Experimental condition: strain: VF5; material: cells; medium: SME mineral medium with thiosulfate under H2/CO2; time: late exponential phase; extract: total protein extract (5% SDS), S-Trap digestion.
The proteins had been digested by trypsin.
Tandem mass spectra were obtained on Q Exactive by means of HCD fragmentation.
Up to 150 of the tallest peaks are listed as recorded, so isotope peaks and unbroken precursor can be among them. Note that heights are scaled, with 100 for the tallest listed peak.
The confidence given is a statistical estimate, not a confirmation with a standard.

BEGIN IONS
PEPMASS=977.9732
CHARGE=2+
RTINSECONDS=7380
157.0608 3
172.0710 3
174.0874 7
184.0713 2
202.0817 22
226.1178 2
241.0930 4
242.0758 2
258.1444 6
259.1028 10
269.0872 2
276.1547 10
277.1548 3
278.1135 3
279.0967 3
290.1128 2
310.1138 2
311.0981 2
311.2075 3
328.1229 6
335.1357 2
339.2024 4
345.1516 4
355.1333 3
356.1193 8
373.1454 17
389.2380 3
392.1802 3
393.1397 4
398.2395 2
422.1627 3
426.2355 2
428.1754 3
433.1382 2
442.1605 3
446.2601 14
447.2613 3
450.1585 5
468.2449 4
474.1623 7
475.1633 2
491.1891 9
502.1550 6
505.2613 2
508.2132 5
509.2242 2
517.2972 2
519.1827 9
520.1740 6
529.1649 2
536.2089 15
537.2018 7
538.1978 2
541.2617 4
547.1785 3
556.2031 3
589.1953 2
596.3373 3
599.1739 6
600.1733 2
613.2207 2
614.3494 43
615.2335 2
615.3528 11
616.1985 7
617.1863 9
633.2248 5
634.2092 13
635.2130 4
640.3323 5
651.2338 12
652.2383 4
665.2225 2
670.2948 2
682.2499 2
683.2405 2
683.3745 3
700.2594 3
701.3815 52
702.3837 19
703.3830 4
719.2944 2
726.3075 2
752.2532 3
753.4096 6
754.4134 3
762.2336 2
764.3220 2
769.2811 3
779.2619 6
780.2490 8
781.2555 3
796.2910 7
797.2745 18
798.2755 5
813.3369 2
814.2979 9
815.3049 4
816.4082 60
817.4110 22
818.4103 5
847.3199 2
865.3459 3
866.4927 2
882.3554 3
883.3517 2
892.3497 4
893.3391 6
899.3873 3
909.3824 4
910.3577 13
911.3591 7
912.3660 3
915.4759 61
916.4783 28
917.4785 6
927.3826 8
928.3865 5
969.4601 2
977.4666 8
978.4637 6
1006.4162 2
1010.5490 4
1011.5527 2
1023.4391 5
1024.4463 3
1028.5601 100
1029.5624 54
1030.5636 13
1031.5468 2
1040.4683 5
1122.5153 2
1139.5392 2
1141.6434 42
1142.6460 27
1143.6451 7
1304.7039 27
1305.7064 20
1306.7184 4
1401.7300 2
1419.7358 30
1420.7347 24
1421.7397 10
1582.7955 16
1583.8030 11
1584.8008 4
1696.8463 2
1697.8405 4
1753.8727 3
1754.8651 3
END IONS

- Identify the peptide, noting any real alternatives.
  - NSGNYDYILVDSPAGIEK - very high

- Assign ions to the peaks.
  internal-GN = 172.0710, a2 = 174.0874, b2-H2O = 184.0713, b2 = 202.0817, internal-PAG = 226.1178, b3-H2O = 241.0930, b3-NH3 = 242.0758, y2-H2O = 258.1444, b3 = 259.1028, y2 = 276.1547, internal-YI = 277.1548, internal-NY = 278.1135, internal-YD = 279.0967, internal-GNY = 335.1357, internal-PAGI = 339.2024, a4 = 345.1516, b4-H2O = 355.1333, b4-NH3 = 356.1193, b4 = 373.1454, y3 = 389.2380, internal-DYI = 392.1802, internal-NYD = 393.1397, internal-SGNY = 422.1627, internal-YDY = 442.1605, y4 = 446.2601, y4 isotope = 447.2613, internal-GNYD = 450.1585, internal-PAGIE = 468.2449, internal-DYIL = 505.2613, a5 = 508.2132, y5 = 517.2972, b5-NH3 = 519.1827, b5 = 536.2089, internal-NYDY = 556.2031, y6-H2O = 596.3373, y6 = 614.3494, y6 isotope = 615.3528, b6-H2O = 633.2248, b6-NH3 = 634.2092, b6-NH3 isotope = 635.2130, b6 = 651.2338, b6 isotope = 652.2383, y7-H2O = 683.3745, y7 = 701.3815, y7 isotope = 702.3837, y7 2nd isotope = 703.3830, b7-H2O = 796.2910, b7-NH3 = 797.2745, b7-NH3 isotope = 798.2755, b7 = 814.2979, b7 isotope = 815.3049, y8 = 816.4082, y8 isotope = 817.4110, y8 2nd isotope = 818.4103, a8 = 899.3873, b8-NH3 = 910.3577, b8-NH3 isotope = 911.3591, b8-NH3 2nd isotope = 912.3660, y9 = 915.4759, y9 isotope = 916.4783, y9 2nd isotope = 917.4785, b8 = 927.3826, b8 isotope = 928.3865, prec-NH3²⁺ = 969.4601, y10-H2O = 1010.5490, y10-H2O isotope = 1011.5527, b9-NH3 = 1023.4391, b9-NH3 isotope = 1024.4463, y10 = 1028.5601, y10 isotope = 1029.5624, y10 2nd isotope = 1030.5636, b9 = 1040.4683, b10-NH3 = 1122.5153, b10 = 1139.5392, y11 = 1141.6434, y11 isotope = 1142.6460, y11 2nd isotope = 1143.6451, y12 = 1304.7039, y12 isotope = 1305.7064, y12 2nd isotope = 1306.7184, y13-H2O = 1401.7300, y13 = 1419.7358, y13 isotope = 1420.7347, y13 2nd isotope = 1421.7397, y14 = 1582.7955, y14 isotope = 1583.8030, y14 2nd isotope = 1584.8008, y15 = 1696.8463, y15 isotope = 1697.8405, y16 = 1753.8727, y16 isotope = 1754.8651

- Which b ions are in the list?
  b2, b3, b4, b5, b6, b7, b8, b9 and b10.